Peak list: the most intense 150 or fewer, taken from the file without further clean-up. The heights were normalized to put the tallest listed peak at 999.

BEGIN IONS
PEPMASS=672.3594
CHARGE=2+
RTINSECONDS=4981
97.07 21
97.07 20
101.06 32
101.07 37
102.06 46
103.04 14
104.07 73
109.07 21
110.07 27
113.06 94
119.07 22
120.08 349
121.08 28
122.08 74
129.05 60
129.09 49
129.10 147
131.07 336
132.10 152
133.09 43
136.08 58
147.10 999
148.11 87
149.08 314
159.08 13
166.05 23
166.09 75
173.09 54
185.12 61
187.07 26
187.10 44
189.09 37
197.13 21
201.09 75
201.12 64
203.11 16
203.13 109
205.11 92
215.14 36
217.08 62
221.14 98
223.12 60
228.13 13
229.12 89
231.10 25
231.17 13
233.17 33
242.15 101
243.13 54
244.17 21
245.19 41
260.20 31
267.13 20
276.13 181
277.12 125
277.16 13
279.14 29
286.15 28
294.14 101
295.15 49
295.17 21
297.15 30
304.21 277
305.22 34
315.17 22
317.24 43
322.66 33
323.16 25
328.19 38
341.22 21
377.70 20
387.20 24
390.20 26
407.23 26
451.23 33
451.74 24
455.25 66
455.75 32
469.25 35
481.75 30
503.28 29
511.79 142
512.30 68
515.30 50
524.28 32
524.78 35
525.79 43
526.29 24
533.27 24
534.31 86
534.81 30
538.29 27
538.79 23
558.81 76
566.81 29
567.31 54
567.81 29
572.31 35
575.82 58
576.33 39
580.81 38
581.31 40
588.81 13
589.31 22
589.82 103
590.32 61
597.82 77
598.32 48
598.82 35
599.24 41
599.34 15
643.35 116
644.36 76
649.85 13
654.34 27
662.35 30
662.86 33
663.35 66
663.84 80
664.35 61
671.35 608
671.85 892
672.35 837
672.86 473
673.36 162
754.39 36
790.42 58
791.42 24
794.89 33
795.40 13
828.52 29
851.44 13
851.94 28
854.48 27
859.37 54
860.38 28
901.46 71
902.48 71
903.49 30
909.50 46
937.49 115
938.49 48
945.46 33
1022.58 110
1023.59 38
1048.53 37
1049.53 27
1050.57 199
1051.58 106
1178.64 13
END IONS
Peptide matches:
- RETKQFFLQF (prob. 99%)
Calculated monoisotopic mass: 1342.7034 Da
Precursor mass error: +0.7 ppm
Share of listed intensity explained: 21%
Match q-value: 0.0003
Protein: Splicing factor 3A subunit 2 (SF3A2, Q15428)
Position in protein: 201-210
Ion assignments: 101.07 (immonium Q), 102.06 (immonium E), 120.08 (immonium F), 121.08 (immonium F M+1), 166.09 (y1), 276.13 (y2-H2O), 277.12 (y2-NH3), 286.15 (b2), 294.14 (y2), 387.20 (b3), 390.20 (y3-NH3), 407.23 (y3), 469.25 (b7²⁺), 515.30 (b4), 525.79 (b8²⁺), 526.29 (b8²⁺ M+1), 580.81 (b9-H2O²⁺), 581.31 (b9-NH3²⁺), 589.82 (b9²⁺), 590.32 (b9²⁺ M+1), 643.35 (b5), 644.36 (b5 M+1), 663.35 (precursor-H2O²⁺), 663.84 (precursor-NH3²⁺), 664.35 (precursor-NH3²⁺ M+1), 790.42 (b6), 791.42 (b6 M+1), 909.50 (a7), 937.49 (b7), 938.49 (b7 M+1), 1022.58 (a8), 1023.59 (a8 M+1), 1050.57 (b8), 1051.58 (b8 M+1), 1178.64 (b9)

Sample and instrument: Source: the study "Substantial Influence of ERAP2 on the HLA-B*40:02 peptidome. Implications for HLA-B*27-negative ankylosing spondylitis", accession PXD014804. Sample organism: Homo sapiens. Recorded for this sample: strain: HMy2.C1R transfected with HLA-B*40:02; material: B lymphoblastoid cells; extract: HLA class I-bound peptides (W6/32 immunoaffinity, acid elution). The analysis was done without digesting the sample with a protease. Acquired on Q Exactive with HCD.